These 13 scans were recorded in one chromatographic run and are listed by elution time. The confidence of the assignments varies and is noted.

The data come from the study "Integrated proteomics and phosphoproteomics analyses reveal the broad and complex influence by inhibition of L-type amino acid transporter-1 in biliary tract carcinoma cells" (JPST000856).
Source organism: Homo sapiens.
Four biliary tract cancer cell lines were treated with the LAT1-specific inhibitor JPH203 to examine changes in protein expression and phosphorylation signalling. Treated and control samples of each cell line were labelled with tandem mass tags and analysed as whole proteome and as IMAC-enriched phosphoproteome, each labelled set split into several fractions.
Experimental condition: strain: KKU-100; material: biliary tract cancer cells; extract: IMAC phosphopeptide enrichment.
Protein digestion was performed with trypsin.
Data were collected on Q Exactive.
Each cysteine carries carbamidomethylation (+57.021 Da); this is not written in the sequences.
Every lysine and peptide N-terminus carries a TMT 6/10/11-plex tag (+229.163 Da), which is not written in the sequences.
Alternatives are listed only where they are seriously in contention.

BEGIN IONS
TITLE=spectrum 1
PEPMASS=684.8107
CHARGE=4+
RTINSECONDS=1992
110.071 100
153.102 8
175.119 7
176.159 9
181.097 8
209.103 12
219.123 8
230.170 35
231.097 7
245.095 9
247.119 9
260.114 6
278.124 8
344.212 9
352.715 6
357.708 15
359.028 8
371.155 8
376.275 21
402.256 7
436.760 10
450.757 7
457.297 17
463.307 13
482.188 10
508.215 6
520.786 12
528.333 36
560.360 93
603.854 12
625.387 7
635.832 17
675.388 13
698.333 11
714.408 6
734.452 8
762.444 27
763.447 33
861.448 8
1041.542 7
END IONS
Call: TASRS(ph)PASCHEHPM(ox)ADDPSK as its M+1 isotope (prob. 75%) / TAS(ph)RSPASCHEHPM(ox)ADDPSK as its M+1 isotope (prob. 10%)
Peak assignments, assuming the first: 110.071 imm. H, 230.170 whole tag, 245.095 PM(ox) internal, 357.708 b5-H3PO4(2+), 376.275 y1, 402.256 b2, 463.307 y2, 560.360 y3, 675.388 y4, 698.333 b11-H3PO4(2+), 714.408 b5-H3PO4, 861.448 y6, 1041.542 y8-CH4SO

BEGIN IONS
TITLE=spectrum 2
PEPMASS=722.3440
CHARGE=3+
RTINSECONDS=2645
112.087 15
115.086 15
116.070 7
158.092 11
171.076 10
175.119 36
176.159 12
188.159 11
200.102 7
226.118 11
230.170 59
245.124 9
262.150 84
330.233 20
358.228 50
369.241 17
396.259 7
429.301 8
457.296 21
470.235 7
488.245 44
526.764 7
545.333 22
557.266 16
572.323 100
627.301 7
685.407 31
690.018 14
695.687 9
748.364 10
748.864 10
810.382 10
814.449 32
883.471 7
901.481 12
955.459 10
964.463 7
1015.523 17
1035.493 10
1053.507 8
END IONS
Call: QVDLESNPQNRS(ph)PESR (prob. 99%)
PTMs: phosphorylation on S12 | Elemental formula: C82[13C]4H143N27[15N]O35P | Error: -0.5 ppm | Matched intensity: 79%
Peak assignments: 112.087 imm. R-NH3, 158.092 y1-NH3, 175.119 y1, 226.118 PQ internal, 230.170 whole tag, 245.124 y2-NH3, 262.150 y2, 330.233 a1, 358.228 b1, 429.301 a2, 457.296 b2, 470.235 y4-H2O, 488.245 y4, 526.764 y9-H3PO4(2+), 557.266 y5-H3PO4, 572.323 b3, 627.301 y11-H3PO4(2+), 685.407 b4, 748.364 y13-H3PO4(2+), 748.864 y13-H3PO4(2+) iso1, 814.449 b5, 883.471 b6-H2O, 901.481 b6, 955.459 y8-H3PO4, 1015.523 b7

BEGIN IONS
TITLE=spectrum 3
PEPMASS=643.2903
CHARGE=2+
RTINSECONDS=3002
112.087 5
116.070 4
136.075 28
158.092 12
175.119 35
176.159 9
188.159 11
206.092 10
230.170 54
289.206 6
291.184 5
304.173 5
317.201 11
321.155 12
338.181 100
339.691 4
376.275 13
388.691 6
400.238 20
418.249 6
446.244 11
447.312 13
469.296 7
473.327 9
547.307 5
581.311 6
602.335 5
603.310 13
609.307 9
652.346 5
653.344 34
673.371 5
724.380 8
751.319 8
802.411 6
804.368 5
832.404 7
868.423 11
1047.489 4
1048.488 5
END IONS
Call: STFST(ph)N(deam)YR (prob. 50%) / STFST(ph)NYR as its M+1 isotope (prob. 20%) / STFS(ph)TNYR as its M+1 isotope (prob. 5%)
Peak assignments, assuming the first: 112.087 imm. R-NH3, 136.075 imm. Y, 158.092 y1-NH3, 175.119 y1, 230.170 whole tag, 289.206 a1, 317.201 b1, 321.155 y2-NH3, 338.181 y2, 400.238 b2-H2O, 418.249 b2, 547.307 b3-H2O, 652.346 b4

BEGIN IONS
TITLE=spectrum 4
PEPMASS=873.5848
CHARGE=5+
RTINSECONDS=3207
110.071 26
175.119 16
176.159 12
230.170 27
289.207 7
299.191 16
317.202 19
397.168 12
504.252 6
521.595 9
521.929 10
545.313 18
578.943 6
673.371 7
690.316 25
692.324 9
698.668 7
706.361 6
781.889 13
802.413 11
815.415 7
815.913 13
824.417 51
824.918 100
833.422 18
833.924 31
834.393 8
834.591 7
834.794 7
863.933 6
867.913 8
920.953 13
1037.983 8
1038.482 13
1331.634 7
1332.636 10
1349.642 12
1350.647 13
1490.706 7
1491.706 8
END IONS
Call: SLDGAEFS(ph)RPASVS(ph)ENHDAGPDGDKRDEDGESGGQR as its M+1 isotope (prob. 30%) / SLDGAEFS(ph)RPAS(ph)VSENHDAGPDGDKRDEDGESGGQR as its M+1 isotope (prob. 30%) / SLDGAEFSRPAS(ph)VS(ph)ENHDAGPDGDKRDEDGESGGQR as its M+1 isotope (prob. 20%)
Peak assignments, assuming the first: 110.071 imm. H, 175.119 y1, 230.170 whole tag, 289.207 a1, 317.202 b1, 504.252 y5, 521.595 y12(3+), 521.929 y12(3+) iso1, 545.313 b3, 578.943 y14(3+), 673.371 b5, 690.316 y7, 692.324 y18(3+), 781.889 y12(2+), 802.413 b6, 867.913 y14(2+), 1037.983 y18(2+), 1038.482 y18(2+) iso1

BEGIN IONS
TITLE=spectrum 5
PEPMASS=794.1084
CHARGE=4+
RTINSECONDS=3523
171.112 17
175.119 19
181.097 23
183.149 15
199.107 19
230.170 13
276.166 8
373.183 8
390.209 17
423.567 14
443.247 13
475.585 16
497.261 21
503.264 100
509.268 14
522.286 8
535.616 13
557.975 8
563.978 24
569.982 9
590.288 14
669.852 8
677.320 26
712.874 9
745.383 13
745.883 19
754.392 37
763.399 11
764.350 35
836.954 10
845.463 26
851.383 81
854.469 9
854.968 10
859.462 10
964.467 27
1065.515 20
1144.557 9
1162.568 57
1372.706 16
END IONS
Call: LREQGTESRS(ph)S(ph)T(ph)PLPTISSSAENTR (prob. 30%) / LREQGTES(ph)RSS(ph)T(ph)PLPTISSSAENTR (prob. 25%) / LREQGTES(ph)RS(ph)ST(ph)PLPTISSSAENTR (prob. 20%) / LREQGTES(ph)RS(ph)S(ph)TPLPTISSSAENTR (prob. 5%)
Peak assignments, assuming the first: 171.112 PT-CO internal, 175.119 y1, 181.097 PT-H2O internal, 199.107 PT internal, 230.170 whole tag, 276.166 y2, 373.183 y3-NH3, 390.209 y3, 522.286 b7(2+), 590.288 y5, 677.320 y6, 764.350 y7, 851.383 y8, 964.467 y9, 1065.515 y10, 1144.557 y11-H2O, 1162.568 y11, 1372.706 y13

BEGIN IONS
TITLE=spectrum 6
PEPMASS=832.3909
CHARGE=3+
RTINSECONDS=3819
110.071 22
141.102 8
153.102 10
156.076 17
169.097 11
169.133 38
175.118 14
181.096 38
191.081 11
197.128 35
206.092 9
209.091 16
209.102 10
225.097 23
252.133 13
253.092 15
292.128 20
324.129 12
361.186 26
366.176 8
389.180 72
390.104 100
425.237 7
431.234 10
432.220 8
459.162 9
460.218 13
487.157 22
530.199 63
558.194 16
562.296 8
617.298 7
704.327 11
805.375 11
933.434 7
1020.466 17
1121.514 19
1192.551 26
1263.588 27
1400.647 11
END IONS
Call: unidentified

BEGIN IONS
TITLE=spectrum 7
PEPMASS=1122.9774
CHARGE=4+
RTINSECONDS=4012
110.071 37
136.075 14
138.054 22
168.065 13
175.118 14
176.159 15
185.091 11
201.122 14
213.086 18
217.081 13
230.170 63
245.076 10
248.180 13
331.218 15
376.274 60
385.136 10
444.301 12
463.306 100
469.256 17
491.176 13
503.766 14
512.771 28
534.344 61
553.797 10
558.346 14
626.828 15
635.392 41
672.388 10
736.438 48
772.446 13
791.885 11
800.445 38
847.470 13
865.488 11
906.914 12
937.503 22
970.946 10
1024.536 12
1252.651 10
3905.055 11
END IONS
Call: TINNQHSVESQDN(deam)DQPDY(ph)DS(ph)VASDEDTDLETTASK as its M+1 isotope (prob. 70%)
Peak assignments: 110.071 imm. H, 136.075 imm. Y, 185.091 PD-CO internal, 213.086 PD internal, 217.081 ES internal, 230.170 whole tag, 245.076 DE internal, 331.218 b1, 376.274 y1, 444.301 b2, 463.306 y2, 469.256 b6(2+), 503.766 b7-H2O(2+), 512.771 b7(2+), 534.344 y3, 553.797 b8-NH3(2+), 558.346 b3, 626.828 b9(2+), 635.392 y4, 672.388 b4, 736.438 y5, 772.446 a5, 791.885 b12(2+), 800.445 b5, 847.470 y6-H2O, 865.488 y6, 906.914 b14(2+), 937.503 b6, 970.946 b15(2+), 1024.536 b7, 1252.651 b9

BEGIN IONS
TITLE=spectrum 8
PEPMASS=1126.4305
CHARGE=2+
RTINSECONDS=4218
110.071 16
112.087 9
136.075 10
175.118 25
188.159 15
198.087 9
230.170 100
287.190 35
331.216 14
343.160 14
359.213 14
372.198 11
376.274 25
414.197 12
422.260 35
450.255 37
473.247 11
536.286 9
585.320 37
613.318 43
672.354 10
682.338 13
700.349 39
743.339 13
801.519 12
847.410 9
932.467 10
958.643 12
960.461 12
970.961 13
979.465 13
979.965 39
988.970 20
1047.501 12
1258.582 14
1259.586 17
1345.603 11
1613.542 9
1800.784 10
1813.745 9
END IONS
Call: GYYSPYSVS(ph)GSGS(ph)TAGS(ph)R (prob. 30%) / GYYSPYSVS(ph)GS(ph)GSTAGS(ph)R (prob. 25%) / GYYSPYSVSGS(ph)GS(ph)TAGS(ph)R (prob. 15%)
Peak assignments, assuming the first: 112.087 imm. R-NH3, 136.075 imm. Y, 175.118 y1, 230.170 whole tag, 287.190 b1, 372.198 y4-H3PO4, 422.260 a2, 450.255 b2, 473.247 y5-H3PO4, 585.320 a3, 613.318 b3, 672.354 a4, 682.338 b4-H2O, 700.349 b4, 932.467 a6, 960.461 b6, 1047.501 b7

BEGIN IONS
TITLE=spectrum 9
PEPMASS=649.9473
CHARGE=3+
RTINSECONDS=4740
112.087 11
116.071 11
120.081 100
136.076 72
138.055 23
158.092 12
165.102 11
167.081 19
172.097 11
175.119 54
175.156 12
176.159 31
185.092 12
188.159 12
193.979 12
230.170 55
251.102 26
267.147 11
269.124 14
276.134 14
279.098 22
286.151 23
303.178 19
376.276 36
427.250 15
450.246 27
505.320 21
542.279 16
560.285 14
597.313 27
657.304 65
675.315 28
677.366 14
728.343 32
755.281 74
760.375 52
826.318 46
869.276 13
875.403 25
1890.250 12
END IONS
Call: S(ph)QDDAM(ox)VDYFFQR as its M+1 isotope (prob. 99%)
PTMs: phosphorylation on S1 and oxidation on M6 | Elemental formula: C79[13C]4H121N19[15N]O30PS | Matched intensity: 71%
Peak assignments: 112.087 imm. R-NH3, 120.081 imm. F, 136.076 imm. Y, 158.092 y1-NH3, 175.119 y1, 230.170 whole tag, 251.102 DY-CO internal, 276.134 FQ internal, 279.098 DY internal, 286.151 y2-NH3, 303.178 y2, 427.250 b2-H3PO4, 450.246 y3, 542.279 b3-H3PO4, 597.313 y4, 657.304 b4-H3PO4, 728.343 b5-H3PO4, 755.281 b4, 760.375 y5, 826.318 b5, 875.403 y6

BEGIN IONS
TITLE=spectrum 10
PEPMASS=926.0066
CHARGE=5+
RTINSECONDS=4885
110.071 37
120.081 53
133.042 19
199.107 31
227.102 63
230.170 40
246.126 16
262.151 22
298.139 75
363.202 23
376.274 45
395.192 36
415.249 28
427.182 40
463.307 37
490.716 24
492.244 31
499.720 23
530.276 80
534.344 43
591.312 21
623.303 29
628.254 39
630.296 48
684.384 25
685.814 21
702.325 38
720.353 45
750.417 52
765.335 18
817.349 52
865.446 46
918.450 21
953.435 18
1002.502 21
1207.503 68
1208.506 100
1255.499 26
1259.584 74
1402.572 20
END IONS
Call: GQN(deam)GDDS(ph)SAGGDFPPPAEVEPT(ph)PEAELLAQPCHDSEASK (prob. 90%)
PTMs: deamidation on N3, phosphorylation on S7 and phosphorylation on T22 | Elemental formula: C183[13C]8H293N47[15N]2O78P2S | Error: +2.0 ppm | Matched intensity: 70%
Peak assignments: 110.071 imm. H, 120.081 imm. F, 133.042 imm. C(cam), 199.107 EP-CO internal, 227.102 EP internal, 230.170 whole tag, 298.139 PAE internal, 363.202 PPPA internal, 376.274 y1, 395.192 PPAE internal, 415.249 b2, 427.182 PEAE internal, 463.307 y2, 492.244 PPPAE internal, 530.276 b3, 534.344 y3, 591.312 PPPAEV internal, 623.303 PPAEVE internal, 630.296 y9(2+), 685.814 y10-NH3(2+), 702.325 b5, 750.417 y5, 817.349 b6, 865.446 y6, 1002.502 y7, 1259.584 y9

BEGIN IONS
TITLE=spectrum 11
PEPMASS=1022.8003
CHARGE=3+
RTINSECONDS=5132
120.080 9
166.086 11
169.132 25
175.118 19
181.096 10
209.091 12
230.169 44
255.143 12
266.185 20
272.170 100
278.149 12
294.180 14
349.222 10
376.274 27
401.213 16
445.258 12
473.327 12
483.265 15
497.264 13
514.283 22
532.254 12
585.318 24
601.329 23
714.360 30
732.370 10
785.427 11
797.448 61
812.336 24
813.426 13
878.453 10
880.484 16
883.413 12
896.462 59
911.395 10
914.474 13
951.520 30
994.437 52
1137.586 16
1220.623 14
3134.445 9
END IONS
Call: TNS(ph)AEVTPPVLS(ph)VM(ox)GEAT(ph)PVSIEPR (prob. 75%) / TNS(ph)AEVT(ph)PPVLSVM(ox)GEAT(ph)PVSIEPR (prob. 20%)
Peak assignments, assuming the first: 175.118 y1, 230.169 whole tag, 255.143 y2-NH3, 272.170 y2, 294.180 PPV internal, 401.213 y3, 445.258 b2, 514.283 b3-H3PO4, 585.318 b4-H3PO4, 601.329 y5, 714.360 b5-H3PO4, 797.448 y7, 812.336 b5, 813.426 b6-H3PO4, 880.484 y8-H3PO4, 883.413 a6, 911.395 b6, 914.474 b7-H3PO4, 951.520 y9-H3PO4, 994.437 b7-H2O, 1137.586 y11-H3PO4

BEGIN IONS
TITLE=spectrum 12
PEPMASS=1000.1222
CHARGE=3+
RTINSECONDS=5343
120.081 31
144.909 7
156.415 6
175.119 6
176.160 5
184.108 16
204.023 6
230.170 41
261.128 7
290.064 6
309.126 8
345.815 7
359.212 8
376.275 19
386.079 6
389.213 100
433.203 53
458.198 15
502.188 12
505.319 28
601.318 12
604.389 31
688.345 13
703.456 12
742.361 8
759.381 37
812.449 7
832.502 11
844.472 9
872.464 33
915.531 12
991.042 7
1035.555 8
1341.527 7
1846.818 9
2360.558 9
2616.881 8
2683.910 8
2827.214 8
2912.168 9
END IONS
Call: EQNSALPTS(ph)S(ph)QDEELM(ox)EVVEK as its M+1 isotope (prob. 35%) / EQNSALPT(ph)S(ph)SQDEELM(ox)EVVEK as its M+1 isotope (prob. 30%) / EQNSALPT(ph)SS(ph)QDEELM(ox)EVVEK as its M+1 isotope (prob. 30%)
Peak assignments, assuming the first: 230.170 whole tag, 359.212 b1, 376.275 y1, 505.319 y2, 601.318 b3, 604.389 y3, 688.345 b4, 703.456 y4, 742.361 b5-NH3, 759.381 b5, 832.502 y5, 844.472 a6, 872.464 b6, 915.531 y6-CH4SO

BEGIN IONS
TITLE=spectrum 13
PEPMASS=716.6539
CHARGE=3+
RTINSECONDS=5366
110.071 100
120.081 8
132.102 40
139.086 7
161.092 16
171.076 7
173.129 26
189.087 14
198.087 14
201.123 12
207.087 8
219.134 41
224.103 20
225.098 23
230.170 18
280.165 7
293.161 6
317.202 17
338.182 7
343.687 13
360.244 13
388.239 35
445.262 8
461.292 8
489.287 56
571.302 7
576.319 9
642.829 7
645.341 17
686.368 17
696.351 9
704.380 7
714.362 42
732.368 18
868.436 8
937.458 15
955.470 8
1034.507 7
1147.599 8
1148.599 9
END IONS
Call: SATSSS(ph)PGS(ph)PLHSLETSL as its M+1 isotope (prob. 35%) / SATSS(ph)SPGS(ph)PLHSLETSL as its M+1 isotope (prob. 15%) / SATSSS(ph)PGSPLHS(ph)LETSL as its M+1 isotope (prob. 15%) / SATSS(ph)SPGSPLHS(ph)LETSL as its M+1 isotope (prob. 10%)
Peak assignments, assuming the first: 110.071 imm. H, 132.102 y1, 161.092 TS-CO internal, 171.076 TS-H2O internal, 189.087 TS internal, 201.123 y2-H2O, 207.087 HS-H2O internal, 219.134 y2, 225.098 HS internal, 230.170 whole tag, 317.202 b1, 338.182 LHS internal, 360.244 a2, 388.239 b2, 461.292 a3, 489.287 b3, 576.319 b4, 645.341 b5-H2O, 732.368 b6-H3PO4